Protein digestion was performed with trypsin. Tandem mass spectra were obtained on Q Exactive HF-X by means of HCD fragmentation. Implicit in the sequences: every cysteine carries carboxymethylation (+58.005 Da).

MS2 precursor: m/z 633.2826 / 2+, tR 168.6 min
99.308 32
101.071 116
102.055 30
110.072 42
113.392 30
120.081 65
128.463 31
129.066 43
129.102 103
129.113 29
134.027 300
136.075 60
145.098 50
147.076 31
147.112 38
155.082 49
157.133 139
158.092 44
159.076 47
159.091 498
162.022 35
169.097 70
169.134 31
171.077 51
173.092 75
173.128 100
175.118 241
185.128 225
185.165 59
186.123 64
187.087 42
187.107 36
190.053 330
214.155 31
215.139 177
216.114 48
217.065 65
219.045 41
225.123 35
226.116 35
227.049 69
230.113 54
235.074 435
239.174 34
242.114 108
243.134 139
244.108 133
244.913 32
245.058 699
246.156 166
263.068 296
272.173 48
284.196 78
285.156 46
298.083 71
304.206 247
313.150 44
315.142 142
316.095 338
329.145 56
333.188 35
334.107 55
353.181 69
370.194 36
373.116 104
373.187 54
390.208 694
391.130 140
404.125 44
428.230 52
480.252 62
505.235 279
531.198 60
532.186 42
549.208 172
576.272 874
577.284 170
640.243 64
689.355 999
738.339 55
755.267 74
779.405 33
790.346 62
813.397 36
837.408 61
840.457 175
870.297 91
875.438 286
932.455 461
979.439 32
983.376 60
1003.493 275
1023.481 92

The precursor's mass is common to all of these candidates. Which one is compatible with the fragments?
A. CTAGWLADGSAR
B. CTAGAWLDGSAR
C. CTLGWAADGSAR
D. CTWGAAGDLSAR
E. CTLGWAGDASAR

It is A, CTAGWLADGSAR. Matches (b and y ions) = 13 for A, 11 for B, 8 for C, 6 for D and 6 for E.

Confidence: secure, 99%
Fragment assignments: [(101.071, "int. AG-CO"), (129.066, "int. AG"), (129.113, "immonium R"), (134.027, "a1"), (145.098, "int. TA-CO"), (155.082, "int. TA-H2O"), (157.133, "int. LA-CO"), (158.092, "y1-NH3"), (159.076, "int. SA"), (159.091, "immonium W"), (173.092, "int. TA"), (175.118, "y1"), (185.128, "int. LA"), (216.114, "int. GW-CO"), (230.113, "int. TAG"), (235.074, "a2"), (244.108, "int. GW"), (245.058, "b2-H2O"), (246.156, "y2"), (263.068, "b2"), (315.142, "int. AGW"), (316.095, "b3-H2O"), (333.188, "y3"), (334.107, "b3"), (373.116, "b4-H2O"), (390.208, "y4"), (391.130, "b4"), (428.230, "int. AGWL"), (505.235, "y5"), (576.272, "y6"), (689.355, "y7"), (875.438, "y8"), (932.455, "y9"), (1003.493, "y10")]